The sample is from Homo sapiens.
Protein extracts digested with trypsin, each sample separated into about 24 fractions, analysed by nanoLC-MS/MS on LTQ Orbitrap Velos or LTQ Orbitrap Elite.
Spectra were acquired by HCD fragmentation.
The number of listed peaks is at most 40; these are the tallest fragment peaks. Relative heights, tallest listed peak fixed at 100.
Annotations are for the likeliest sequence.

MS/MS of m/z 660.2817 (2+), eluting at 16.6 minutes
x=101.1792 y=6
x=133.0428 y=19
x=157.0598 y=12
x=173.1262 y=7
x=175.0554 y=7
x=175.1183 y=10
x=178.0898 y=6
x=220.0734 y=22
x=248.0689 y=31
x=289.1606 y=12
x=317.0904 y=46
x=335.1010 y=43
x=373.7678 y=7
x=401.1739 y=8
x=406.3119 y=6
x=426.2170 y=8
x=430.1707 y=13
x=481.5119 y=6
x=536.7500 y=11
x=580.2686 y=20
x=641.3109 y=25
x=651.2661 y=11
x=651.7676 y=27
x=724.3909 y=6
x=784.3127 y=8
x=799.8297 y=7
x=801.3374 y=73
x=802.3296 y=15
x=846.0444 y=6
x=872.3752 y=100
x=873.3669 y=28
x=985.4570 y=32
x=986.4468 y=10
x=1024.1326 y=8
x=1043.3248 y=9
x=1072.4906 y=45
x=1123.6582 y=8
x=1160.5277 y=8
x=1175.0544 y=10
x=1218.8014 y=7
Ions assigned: 133.0428 = a1; 175.1183 = y1; 220.0734 = a2; 248.0689 = b2; 289.1606 = y2; 317.0904 = b3-H2O; 335.1010 = b3; 401.1739 = y6 2+; 426.2170 = y3; 430.1707 = b4-H2O; 536.7500 = y9 2+; 580.2686 = y10 2+; 641.3109 = y5; 651.7676 = parent-NH3 2+; 784.3127 = y6-NH3; 801.3374 = y6; 872.3752 = y7; 985.4570 = y8; 1072.4906 = y9
Candidates:
  C(+57.02)SSLAC(+57.02)TNHNR | 99%
Calculated monoisotopic mass: 1318.5507 Da
Error: -1.4 ppm
Bond coverage: 9 of 10
Residues whose order the peaks leave open: T7-N8